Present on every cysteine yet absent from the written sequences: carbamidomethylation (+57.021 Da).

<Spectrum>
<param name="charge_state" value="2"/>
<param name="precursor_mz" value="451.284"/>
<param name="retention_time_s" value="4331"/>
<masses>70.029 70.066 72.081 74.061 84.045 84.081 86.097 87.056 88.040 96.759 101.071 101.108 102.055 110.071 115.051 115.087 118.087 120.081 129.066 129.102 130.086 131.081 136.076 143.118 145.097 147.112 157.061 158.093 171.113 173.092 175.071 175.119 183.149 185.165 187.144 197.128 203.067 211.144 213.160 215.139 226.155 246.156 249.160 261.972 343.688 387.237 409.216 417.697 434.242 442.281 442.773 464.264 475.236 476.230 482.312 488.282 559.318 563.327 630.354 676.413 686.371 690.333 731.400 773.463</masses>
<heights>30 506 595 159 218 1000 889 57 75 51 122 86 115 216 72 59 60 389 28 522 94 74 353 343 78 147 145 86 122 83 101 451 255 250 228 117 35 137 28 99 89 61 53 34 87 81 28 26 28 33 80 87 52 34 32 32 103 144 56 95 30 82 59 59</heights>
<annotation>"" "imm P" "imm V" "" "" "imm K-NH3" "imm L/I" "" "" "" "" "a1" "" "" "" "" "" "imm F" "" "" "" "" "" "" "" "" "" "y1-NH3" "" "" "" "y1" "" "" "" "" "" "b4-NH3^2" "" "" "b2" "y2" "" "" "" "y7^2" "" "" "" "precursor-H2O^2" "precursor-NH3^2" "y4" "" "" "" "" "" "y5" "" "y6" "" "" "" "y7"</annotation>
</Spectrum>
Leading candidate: KPIVAFAR (confidence 99%)
Modified residues: none
Formula: C43H72N12O9
Calculated mass: 900.5545 Da
Share of listed intensity explained: 49%
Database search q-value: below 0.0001
From protein: Anion exchange protein (TRIADDRAFT_54168, B3RRA8)
Residues: 350-357
Precursor neutral mass: 900.553 Da
Order not fixed by the main ion series: A5-F6

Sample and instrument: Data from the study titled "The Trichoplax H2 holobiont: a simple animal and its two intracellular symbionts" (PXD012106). The origin of the sample is Trichoplax sp. H2. FASP digestion of pooled Trichoplax (10 or 30 animals), 0.8-3 ug peptide, nanoLC 75 cm C18 column with 460 min gradient, Q Exactive Plus. Sample conditions: material: whole animals. The digesting enzyme was trypsin. Note that fragmentation was by HCD.